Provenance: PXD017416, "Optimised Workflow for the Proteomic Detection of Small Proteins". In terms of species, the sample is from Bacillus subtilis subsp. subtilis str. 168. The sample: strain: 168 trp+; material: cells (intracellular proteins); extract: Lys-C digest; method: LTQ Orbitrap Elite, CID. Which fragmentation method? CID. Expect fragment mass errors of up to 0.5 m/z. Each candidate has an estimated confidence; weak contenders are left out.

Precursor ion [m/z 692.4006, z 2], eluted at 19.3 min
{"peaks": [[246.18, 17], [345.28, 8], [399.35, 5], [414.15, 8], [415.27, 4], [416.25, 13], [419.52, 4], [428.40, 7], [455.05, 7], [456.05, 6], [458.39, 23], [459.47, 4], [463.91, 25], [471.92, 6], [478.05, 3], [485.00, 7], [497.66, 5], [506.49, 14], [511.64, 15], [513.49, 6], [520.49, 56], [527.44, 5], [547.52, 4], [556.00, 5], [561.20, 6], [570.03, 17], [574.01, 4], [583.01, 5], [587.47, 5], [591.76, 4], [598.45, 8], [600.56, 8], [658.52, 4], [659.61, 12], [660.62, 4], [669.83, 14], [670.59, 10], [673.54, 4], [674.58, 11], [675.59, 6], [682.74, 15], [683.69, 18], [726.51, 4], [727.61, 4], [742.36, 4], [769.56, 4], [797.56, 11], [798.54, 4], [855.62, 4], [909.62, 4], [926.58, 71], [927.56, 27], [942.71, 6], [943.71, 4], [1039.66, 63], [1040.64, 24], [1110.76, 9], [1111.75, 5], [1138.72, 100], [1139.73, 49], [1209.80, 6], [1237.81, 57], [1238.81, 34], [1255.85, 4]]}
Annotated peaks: 246.18 y2; 345.28 y3; 458.39 y4; 587.47 y5; 658.52 y6; 942.71 y8; 471.92 y8^2; 600.56 y10^2; 598.45 b5; 726.51 b6; 797.56 b7; 926.58 b8; 463.91 b8^2; 1039.66 b9; 520.49 b9^2; 1138.72 b10; 570.03 b10^2; 1237.81 b11; 909.62 b8-17; 1110.76 a10; 1209.80 a11; 683.69 prec-18^2; 459.47 y4+i; 798.54 b7+i; 927.56 b8+i; 943.71 y8+i; 1040.64 b9+i; 1139.73 b10+i; 1238.81 b11+i
Best candidate: ALQERQAELVVK (confident, 99%)
PTMs: none
Formula: C60H106N18O19
Calculated monoisotopic mass: 1382.7882 Da
Precursor mass error: -1.1 ppm
Explained intensity: 74%
Backbone bonds with an ion: 9 of 11
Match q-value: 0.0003
From protein: Trigger factor (tig, P80698)
Protein positions: 144-155
Protein's organism: Bacillus subtilis
Precursor neutral mass: 1382.787 Da
Residues whose order the peaks leave open: A1-L2, Q3-E4